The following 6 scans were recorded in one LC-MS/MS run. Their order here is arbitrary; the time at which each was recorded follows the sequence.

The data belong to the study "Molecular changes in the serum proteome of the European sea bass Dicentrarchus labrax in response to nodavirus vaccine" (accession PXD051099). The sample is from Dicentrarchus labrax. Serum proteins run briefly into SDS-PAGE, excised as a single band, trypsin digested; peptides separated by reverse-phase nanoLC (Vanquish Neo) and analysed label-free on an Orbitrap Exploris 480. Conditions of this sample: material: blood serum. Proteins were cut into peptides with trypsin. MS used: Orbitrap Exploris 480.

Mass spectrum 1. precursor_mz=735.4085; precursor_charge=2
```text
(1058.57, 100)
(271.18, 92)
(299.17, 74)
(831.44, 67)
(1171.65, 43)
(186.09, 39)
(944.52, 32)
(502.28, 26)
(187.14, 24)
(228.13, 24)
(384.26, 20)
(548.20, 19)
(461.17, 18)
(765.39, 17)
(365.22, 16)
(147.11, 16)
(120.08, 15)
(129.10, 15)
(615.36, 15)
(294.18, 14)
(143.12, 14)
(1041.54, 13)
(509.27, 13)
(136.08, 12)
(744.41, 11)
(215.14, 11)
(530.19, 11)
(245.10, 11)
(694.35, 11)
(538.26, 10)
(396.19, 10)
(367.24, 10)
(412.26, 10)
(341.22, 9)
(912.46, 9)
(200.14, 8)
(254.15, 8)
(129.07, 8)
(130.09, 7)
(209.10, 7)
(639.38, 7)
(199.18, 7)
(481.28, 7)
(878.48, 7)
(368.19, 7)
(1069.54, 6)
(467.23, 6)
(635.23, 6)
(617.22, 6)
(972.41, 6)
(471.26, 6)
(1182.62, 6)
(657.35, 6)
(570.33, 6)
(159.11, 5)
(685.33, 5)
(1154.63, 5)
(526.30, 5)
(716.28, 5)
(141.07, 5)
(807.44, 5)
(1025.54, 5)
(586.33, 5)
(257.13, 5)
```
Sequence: AGGLINLSELHAFK, near certain
Explained peaks:
```text
(1058.57, 100) = y9
(271.18, 92) = a4
(299.17, 74) = b4
(831.44, 67) = y7
(1171.65, 43) = y10
(186.09, 39) = b3
(944.52, 32) = y8
(502.28, 26) = y4
(187.14, 24) = unassigned
(228.13, 24) = int(IN)
(384.26, 20) = a5
(548.20, 19) = unassigned
(461.17, 18) = unassigned
(765.39, 17) = unassigned
(365.22, 16) = y3
(147.11, 16) = y1
(120.08, 15) = imm F
(129.10, 15) = y1-18
(615.36, 15) = y5
(294.18, 14) = y2
(143.12, 14) = unassigned
(1041.54, 13) = y9-17
(509.27, 13) = b6-17
(136.08, 12) = unassigned
(744.41, 11) = y6
(215.14, 11) = unassigned
(530.19, 11) = unassigned
(245.10, 11) = unassigned
(694.35, 11) = unassigned
(538.26, 10) = unassigned
(396.19, 10) = unassigned
(367.24, 10) = unassigned
(412.26, 10) = b5
(341.22, 9) = int(LIN)
(912.46, 9) = unassigned
(200.14, 8) = int(IN-28)
(254.15, 8) = unassigned
(129.07, 8) = b2
(130.09, 7) = y1-17
(209.10, 7) = int(HA)
(639.38, 7) = unassigned
(199.18, 7) = unassigned
(481.28, 7) = unassigned
(878.48, 7) = unassigned
(368.19, 7) = unassigned
(1069.54, 6) = unassigned
(467.23, 6) = int(SELH)
(635.23, 6) = unassigned
(617.22, 6) = unassigned
(972.41, 6) = unassigned
(471.26, 6) = unassigned
(1182.62, 6) = unassigned
(657.35, 6) = unassigned
(570.33, 6) = unassigned
(159.11, 5) = unassigned
(685.33, 5) = unassigned
(1154.63, 5) = unassigned
(526.30, 5) = b6
(716.28, 5) = unassigned
(141.07, 5) = unassigned
(807.44, 5) = unassigned
(1025.54, 5) = unassigned
(586.33, 5) = y10^2
(257.13, 5) = unassigned
```
Elution time: 90.8 minutes

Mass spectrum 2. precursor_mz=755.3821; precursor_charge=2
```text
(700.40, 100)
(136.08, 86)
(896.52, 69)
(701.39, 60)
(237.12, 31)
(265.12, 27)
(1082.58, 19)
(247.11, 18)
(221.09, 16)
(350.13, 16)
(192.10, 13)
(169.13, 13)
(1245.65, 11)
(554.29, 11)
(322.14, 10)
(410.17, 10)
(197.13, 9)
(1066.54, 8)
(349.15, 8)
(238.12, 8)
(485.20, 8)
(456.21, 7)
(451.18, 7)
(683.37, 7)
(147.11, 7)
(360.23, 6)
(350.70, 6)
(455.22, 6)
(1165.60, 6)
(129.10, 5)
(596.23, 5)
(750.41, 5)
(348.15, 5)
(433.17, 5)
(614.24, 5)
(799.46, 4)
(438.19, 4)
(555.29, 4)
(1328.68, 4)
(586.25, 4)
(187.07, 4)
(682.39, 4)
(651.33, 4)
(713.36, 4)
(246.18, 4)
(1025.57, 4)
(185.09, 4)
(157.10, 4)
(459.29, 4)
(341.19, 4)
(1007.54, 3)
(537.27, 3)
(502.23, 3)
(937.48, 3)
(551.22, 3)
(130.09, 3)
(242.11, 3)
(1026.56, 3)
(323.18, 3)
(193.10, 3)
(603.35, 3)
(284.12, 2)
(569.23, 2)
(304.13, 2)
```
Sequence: YTYGQ(+0.98)PVPGSVNVK, near certain
Explained peaks:
```text
(700.40, 100) = y7
(136.08, 86) = imm Y
(896.52, 69) = y9
(701.39, 60) = unassigned
(237.12, 31) = a2
(265.12, 27) = b2
(1082.58, 19) = y11
(247.11, 18) = b2-18
(221.09, 16) = int(YG)
(350.13, 16) = int(YGQ(+0.98))
(192.10, 13) = unassigned
(169.13, 13) = int(PV-28)
(1245.65, 11) = y12
(554.29, 11) = int(PGSVNV)
(322.14, 10) = int(TYG)
(410.17, 10) = b3-18
(197.13, 9) = int(PV)
(1066.54, 8) = unassigned
(349.15, 8) = unassigned
(238.12, 8) = unassigned
(485.20, 8) = b4
(456.21, 7) = unassigned
(451.18, 7) = int(TYGQ(+0.98))
(683.37, 7) = y7-17
(147.11, 7) = y1
(360.23, 6) = unassigned
(350.70, 6) = y7^2
(455.22, 6) = int(PGSVN)
(1165.60, 6) = unassigned
(129.10, 5) = y1-18
(596.23, 5) = b5-18
(750.41, 5) = unassigned
(348.15, 5) = unassigned
(433.17, 5) = unassigned
(614.24, 5) = b5
(799.46, 4) = y8
(438.19, 4) = unassigned
(555.29, 4) = unassigned
(1328.68, 4) = y13-18
(586.25, 4) = a5
(187.07, 4) = int(GQ(+0.98))
(682.39, 4) = y7-18
(651.33, 4) = unassigned
(713.36, 4) = unassigned
(246.18, 4) = y2
(1025.57, 4) = unassigned
(185.09, 4) = unassigned
(157.10, 4) = unassigned
(459.29, 4) = y4
(341.19, 4) = unassigned
(1007.54, 3) = unassigned
(537.27, 3) = unassigned
(502.23, 3) = unassigned
(937.48, 3) = unassigned
(551.22, 3) = unassigned
(130.09, 3) = y1-17
(242.11, 3) = int(PGS)
(1026.56, 3) = unassigned
(323.18, 3) = unassigned
(193.10, 3) = int(YG-28)
(603.35, 3) = y6
(284.12, 2) = int(GQ(+0.98)P)
(569.23, 2) = unassigned
(304.13, 2) = int(TYG-18)
```
Elution time: 46.2 minutes

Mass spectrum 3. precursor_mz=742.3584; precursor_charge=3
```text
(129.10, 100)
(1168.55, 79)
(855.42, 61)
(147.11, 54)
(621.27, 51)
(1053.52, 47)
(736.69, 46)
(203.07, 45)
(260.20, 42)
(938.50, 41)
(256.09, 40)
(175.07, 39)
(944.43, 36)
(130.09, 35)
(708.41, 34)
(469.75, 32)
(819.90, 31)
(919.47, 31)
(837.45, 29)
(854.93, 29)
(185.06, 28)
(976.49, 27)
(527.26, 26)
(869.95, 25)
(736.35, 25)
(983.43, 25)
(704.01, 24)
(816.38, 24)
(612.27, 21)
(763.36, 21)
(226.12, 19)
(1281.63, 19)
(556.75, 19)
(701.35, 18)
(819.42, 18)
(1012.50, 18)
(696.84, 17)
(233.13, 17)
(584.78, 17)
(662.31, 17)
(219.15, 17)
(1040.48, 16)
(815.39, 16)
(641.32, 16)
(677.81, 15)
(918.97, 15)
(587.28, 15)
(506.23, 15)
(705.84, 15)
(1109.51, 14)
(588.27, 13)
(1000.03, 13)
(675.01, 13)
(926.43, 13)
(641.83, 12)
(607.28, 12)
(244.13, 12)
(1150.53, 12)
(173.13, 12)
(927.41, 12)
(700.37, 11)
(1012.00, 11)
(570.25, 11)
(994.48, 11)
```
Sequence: DSANKALDQ(+0.98)LDDTEYRELK, near certain
Explained peaks:
```text
(129.10, 100) = y1-18
(1168.55, 79) = y9
(855.42, 61) = y14^2
(147.11, 54) = y1
(621.27, 51) = unassigned
(1053.52, 47) = y8
(736.69, 46) = precursor-17^3
(203.07, 45) = b2
(260.20, 42) = y2
(938.50, 41) = y7
(256.09, 40) = b3-18
(175.07, 39) = a2
(944.43, 36) = b9
(130.09, 35) = y1-17
(708.41, 34) = y5
(469.75, 32) = y7^2
(819.90, 31) = y13^2
(919.47, 31) = y15^2
(837.45, 29) = y6
(854.93, 29) = unassigned
(185.06, 28) = b2-18
(976.49, 27) = y16^2
(527.26, 26) = y8^2
(869.95, 25) = unassigned
(736.35, 25) = precursor-18^3
(983.43, 25) = b17^2
(704.01, 24) = y18^3
(816.38, 24) = unassigned
(612.27, 21) = unassigned
(763.36, 21) = y12^2
(226.12, 19) = unassigned
(1281.63, 19) = y10
(556.75, 19) = unassigned
(701.35, 18) = unassigned
(819.42, 18) = unassigned
(1012.50, 18) = y17^2 isotope
(696.84, 17) = y11-18^2
(233.13, 17) = unassigned
(584.78, 17) = y9^2
(662.31, 17) = unassigned
(219.15, 17) = unassigned
(1040.48, 16) = unassigned
(815.39, 16) = b8
(641.32, 16) = y10^2
(677.81, 15) = unassigned
(918.97, 15) = unassigned
(587.28, 15) = b6
(506.23, 15) = unassigned
(705.84, 15) = y11^2
(1109.51, 14) = unassigned
(588.27, 13) = unassigned
(1000.03, 13) = unassigned
(675.01, 13) = unassigned
(926.43, 13) = b9-18
(641.83, 12) = unassigned
(607.28, 12) = unassigned
(244.13, 12) = unassigned
(1150.53, 12) = y9-18
(173.13, 12) = unassigned
(927.41, 12) = b9-17
(700.37, 11) = b7
(1012.00, 11) = y17^2
(570.25, 11) = b6-17
(994.48, 11) = unassigned
```
Elution time: 54.1 minutes

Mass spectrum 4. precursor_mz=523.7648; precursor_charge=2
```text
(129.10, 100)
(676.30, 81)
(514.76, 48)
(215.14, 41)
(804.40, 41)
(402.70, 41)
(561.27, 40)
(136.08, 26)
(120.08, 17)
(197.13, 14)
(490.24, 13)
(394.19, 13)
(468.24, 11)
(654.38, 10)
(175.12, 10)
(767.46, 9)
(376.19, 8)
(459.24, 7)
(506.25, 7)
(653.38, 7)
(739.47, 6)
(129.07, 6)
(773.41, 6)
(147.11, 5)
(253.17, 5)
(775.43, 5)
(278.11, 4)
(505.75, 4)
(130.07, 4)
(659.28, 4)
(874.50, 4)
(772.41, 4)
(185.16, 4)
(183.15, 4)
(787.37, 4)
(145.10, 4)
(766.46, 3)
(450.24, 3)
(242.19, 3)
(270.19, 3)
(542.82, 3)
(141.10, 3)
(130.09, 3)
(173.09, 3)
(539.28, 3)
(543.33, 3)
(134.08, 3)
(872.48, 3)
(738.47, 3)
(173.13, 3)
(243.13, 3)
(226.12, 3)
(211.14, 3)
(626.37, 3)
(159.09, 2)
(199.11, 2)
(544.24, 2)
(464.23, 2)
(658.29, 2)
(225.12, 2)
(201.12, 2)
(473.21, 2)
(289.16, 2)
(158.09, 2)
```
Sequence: EIKDANSNR, near certain
Explained peaks:
```text
(129.10, 100) = unassigned
(676.30, 81) = y6
(514.76, 48) = precursor-18^2
(215.14, 41) = a2
(804.40, 41) = y7
(402.70, 41) = y7^2
(561.27, 40) = y5
(136.08, 26) = unassigned
(120.08, 17) = unassigned
(197.13, 14) = unassigned
(490.24, 13) = y4
(394.19, 13) = y7-17^2
(468.24, 11) = b4-18
(654.38, 10) = unassigned
(175.12, 10) = y1
(767.46, 9) = unassigned
(376.19, 8) = y3
(459.24, 7) = y8^2
(506.25, 7) = unassigned
(653.38, 7) = unassigned
(739.47, 6) = unassigned
(129.07, 6) = unassigned
(773.41, 6) = unassigned
(147.11, 5) = unassigned
(253.17, 5) = unassigned
(775.43, 5) = unassigned
(278.11, 4) = unassigned
(505.75, 4) = unassigned
(130.07, 4) = unassigned
(659.28, 4) = y6-17
(874.50, 4) = unassigned
(772.41, 4) = unassigned
(185.16, 4) = unassigned
(183.15, 4) = unassigned
(787.37, 4) = y7-17
(145.10, 4) = unassigned
(766.46, 3) = unassigned
(450.24, 3) = y8-18^2
(242.19, 3) = int(IK)
(270.19, 3) = unassigned
(542.82, 3) = unassigned
(141.10, 3) = unassigned
(130.09, 3) = unassigned
(173.09, 3) = unassigned
(539.28, 3) = b5-18
(543.33, 3) = unassigned
(134.08, 3) = unassigned
(872.48, 3) = unassigned
(738.47, 3) = unassigned
(173.13, 3) = unassigned
(243.13, 3) = b2
(226.12, 3) = unassigned
(211.14, 3) = unassigned
(626.37, 3) = unassigned
(159.09, 2) = unassigned
(199.11, 2) = unassigned
(544.24, 2) = y5-17
(464.23, 2) = unassigned
(658.29, 2) = y6-18
(225.12, 2) = b2-18
(201.12, 2) = unassigned
(473.21, 2) = y4-17
(289.16, 2) = y2
(158.09, 2) = y1-17
```
Elution time: 56.4 minutes

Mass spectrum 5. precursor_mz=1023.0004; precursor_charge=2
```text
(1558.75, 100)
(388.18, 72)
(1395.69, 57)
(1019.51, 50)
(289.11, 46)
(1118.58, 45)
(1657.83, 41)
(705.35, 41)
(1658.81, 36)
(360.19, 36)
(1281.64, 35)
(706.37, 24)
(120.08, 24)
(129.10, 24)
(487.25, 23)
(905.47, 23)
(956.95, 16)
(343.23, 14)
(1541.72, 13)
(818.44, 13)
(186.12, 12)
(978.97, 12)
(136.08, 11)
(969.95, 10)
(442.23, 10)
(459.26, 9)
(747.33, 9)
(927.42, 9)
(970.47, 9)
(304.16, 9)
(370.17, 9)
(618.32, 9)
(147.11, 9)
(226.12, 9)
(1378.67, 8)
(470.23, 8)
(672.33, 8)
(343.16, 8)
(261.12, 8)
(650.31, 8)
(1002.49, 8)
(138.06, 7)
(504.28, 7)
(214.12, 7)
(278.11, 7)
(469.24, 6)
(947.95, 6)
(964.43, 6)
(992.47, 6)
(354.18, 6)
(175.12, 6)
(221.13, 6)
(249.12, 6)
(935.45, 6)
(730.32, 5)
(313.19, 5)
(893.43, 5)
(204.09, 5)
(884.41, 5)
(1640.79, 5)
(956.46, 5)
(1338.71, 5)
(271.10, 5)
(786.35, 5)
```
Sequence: SSNVVYNYVNSISNSLRE, near certain
Explained peaks:
```text
(1558.75, 100) = y13
(388.18, 72) = b4
(1395.69, 57) = y12
(1019.51, 50) = y9
(289.11, 46) = b3
(1118.58, 45) = y10
(1657.83, 41) = y14
(705.35, 41) = y6
(1658.81, 36) = unassigned
(360.19, 36) = a4
(1281.64, 35) = y11
(706.37, 24) = unassigned
(120.08, 24) = unassigned
(129.10, 24) = unassigned
(487.25, 23) = b5
(905.47, 23) = y8
(956.95, 16) = unassigned
(343.23, 14) = unassigned
(1541.72, 13) = b14
(818.44, 13) = y7
(186.12, 12) = int(NV-28)
(978.97, 12) = unassigned
(136.08, 11) = imm Y
(969.95, 10) = unassigned
(442.23, 10) = unassigned
(459.26, 9) = a5
(747.33, 9) = b7-17
(927.42, 9) = b8
(970.47, 9) = unassigned
(304.16, 9) = y2
(370.17, 9) = b4-18
(618.32, 9) = y5
(147.11, 9) = unassigned
(226.12, 9) = unassigned
(1378.67, 8) = y12-17
(470.23, 8) = b5-17
(672.33, 8) = unassigned
(343.16, 8) = unassigned
(261.12, 8) = a3
(650.31, 8) = b6
(1002.49, 8) = y9-17
(138.06, 7) = unassigned
(504.28, 7) = y4
(214.12, 7) = int(NV)
(278.11, 7) = int(YN)
(469.24, 6) = b5-18
(947.95, 6) = unassigned
(964.43, 6) = unassigned
(992.47, 6) = unassigned
(354.18, 6) = unassigned
(175.12, 6) = unassigned
(221.13, 6) = unassigned
(249.12, 6) = unassigned
(935.45, 6) = unassigned
(730.32, 5) = unassigned
(313.19, 5) = int(NVV)
(893.43, 5) = unassigned
(204.09, 5) = unassigned
(884.41, 5) = unassigned
(1640.79, 5) = y14-17
(956.46, 5) = unassigned
(1338.71, 5) = unassigned
(271.10, 5) = b3-18
(786.35, 5) = unassigned
```
Elution time: 88.5 minutes

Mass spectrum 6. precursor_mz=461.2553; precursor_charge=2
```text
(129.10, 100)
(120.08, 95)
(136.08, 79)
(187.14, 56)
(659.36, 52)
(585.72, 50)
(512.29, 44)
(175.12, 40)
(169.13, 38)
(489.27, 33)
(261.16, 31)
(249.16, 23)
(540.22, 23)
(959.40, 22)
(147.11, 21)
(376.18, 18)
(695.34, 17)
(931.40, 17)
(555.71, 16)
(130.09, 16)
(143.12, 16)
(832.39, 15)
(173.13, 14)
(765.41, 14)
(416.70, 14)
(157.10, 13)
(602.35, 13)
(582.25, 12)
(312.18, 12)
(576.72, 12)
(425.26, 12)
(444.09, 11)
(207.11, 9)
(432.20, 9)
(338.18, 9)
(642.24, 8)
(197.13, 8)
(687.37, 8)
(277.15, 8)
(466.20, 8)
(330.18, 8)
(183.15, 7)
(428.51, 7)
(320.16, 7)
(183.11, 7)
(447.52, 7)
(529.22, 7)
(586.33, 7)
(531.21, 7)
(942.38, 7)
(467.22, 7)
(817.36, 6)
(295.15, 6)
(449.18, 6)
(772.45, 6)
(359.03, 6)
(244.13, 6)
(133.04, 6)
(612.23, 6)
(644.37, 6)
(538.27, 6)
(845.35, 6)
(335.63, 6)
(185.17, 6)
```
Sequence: GVYILN(+0.98)NK, very likely
Explained peaks:
```text
(129.10, 100) = a2
(120.08, 95) = unassigned
(136.08, 79) = imm Y
(187.14, 56) = unassigned
(659.36, 52) = unassigned
(585.72, 50) = unassigned
(512.29, 44) = unassigned
(175.12, 40) = unassigned
(169.13, 38) = unassigned
(489.27, 33) = y4
(261.16, 31) = y2
(249.16, 23) = unassigned
(540.22, 23) = unassigned
(959.40, 22) = unassigned
(147.11, 21) = y1
(376.18, 18) = y3
(695.34, 17) = unassigned
(931.40, 17) = unassigned
(555.71, 16) = unassigned
(130.09, 16) = y1-17
(143.12, 16) = unassigned
(832.39, 15) = unassigned
(173.13, 14) = unassigned
(765.41, 14) = y6
(416.70, 14) = unassigned
(157.10, 13) = b2
(602.35, 13) = y5
(582.25, 12) = unassigned
(312.18, 12) = unassigned
(576.72, 12) = unassigned
(425.26, 12) = unassigned
(444.09, 11) = unassigned
(207.11, 9) = unassigned
(432.20, 9) = unassigned
(338.18, 9) = unassigned
(642.24, 8) = unassigned
(197.13, 8) = unassigned
(687.37, 8) = unassigned
(277.15, 8) = unassigned
(466.20, 8) = unassigned
(330.18, 8) = unassigned
(183.15, 7) = unassigned
(428.51, 7) = unassigned
(320.16, 7) = b3
(183.11, 7) = unassigned
(447.52, 7) = unassigned
(529.22, 7) = unassigned
(586.33, 7) = unassigned
(531.21, 7) = unassigned
(942.38, 7) = unassigned
(467.22, 7) = unassigned
(817.36, 6) = unassigned
(295.15, 6) = unassigned
(449.18, 6) = unassigned
(772.45, 6) = unassigned
(359.03, 6) = unassigned
(244.13, 6) = y2-17
(133.04, 6) = unassigned
(612.23, 6) = unassigned
(644.37, 6) = unassigned
(538.27, 6) = unassigned
(845.35, 6) = unassigned
(335.63, 6) = unassigned
(185.17, 6) = unassigned
```
Elution time: 41.4 minutes